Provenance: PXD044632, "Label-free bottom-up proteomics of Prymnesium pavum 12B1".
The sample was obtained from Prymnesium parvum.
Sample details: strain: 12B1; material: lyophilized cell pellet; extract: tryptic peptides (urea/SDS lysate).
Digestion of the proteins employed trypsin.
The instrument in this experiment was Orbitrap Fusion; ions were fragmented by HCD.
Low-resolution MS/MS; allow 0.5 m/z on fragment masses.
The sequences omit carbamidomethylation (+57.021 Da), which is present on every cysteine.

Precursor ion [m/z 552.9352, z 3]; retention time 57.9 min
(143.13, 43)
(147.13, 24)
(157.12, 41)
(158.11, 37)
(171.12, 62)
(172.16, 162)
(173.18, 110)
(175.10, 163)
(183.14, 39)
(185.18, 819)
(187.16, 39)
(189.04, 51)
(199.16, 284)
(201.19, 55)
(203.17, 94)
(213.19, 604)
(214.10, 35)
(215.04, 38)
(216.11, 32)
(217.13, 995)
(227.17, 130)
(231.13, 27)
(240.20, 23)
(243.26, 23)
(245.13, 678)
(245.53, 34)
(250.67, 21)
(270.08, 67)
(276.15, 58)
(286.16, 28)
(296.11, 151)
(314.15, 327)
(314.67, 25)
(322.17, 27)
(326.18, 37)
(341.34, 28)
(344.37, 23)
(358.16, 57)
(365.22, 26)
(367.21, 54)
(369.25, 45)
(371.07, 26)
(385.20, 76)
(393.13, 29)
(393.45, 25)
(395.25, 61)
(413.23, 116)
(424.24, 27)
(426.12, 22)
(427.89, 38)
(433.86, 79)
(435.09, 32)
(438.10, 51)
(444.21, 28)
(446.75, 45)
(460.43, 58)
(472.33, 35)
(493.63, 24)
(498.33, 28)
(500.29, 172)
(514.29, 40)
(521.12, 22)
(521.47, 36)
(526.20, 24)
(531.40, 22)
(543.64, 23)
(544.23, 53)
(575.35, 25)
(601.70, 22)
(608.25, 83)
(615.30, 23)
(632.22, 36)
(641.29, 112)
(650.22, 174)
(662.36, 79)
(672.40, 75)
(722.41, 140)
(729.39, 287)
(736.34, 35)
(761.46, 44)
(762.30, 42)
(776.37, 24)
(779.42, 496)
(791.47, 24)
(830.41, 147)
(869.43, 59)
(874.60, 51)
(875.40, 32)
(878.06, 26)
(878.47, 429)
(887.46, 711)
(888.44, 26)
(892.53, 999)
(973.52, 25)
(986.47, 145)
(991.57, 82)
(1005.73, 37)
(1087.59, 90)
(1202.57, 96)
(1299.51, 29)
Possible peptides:
  MLIPDTVGTGGDSHTR 0.99
Mods: none
Calculated monoisotopic mass: 1655.7937 Da
Error: -6.0 ppm
Intensity explained: 38%
Bonds covered: 14 of 15
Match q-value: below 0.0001
Matched peaks:
y1-H2O: 157.12
y1: 175.10
a2: 217.13
b2-H2O: 227.17
b2: 245.13
y2: 276.15
b3: 358.16
y3-H2O: 395.25
y3: 413.23
y9²⁺: 444.21
y4: 500.29
y5: 615.30
y13-H2O²⁺: 641.29
y13²⁺: 650.22
y6: 672.40
y7: 729.39
y8: 830.41
y9: 887.46
y9+i: 888.44
y10: 986.47
y11: 1087.59
y12: 1202.57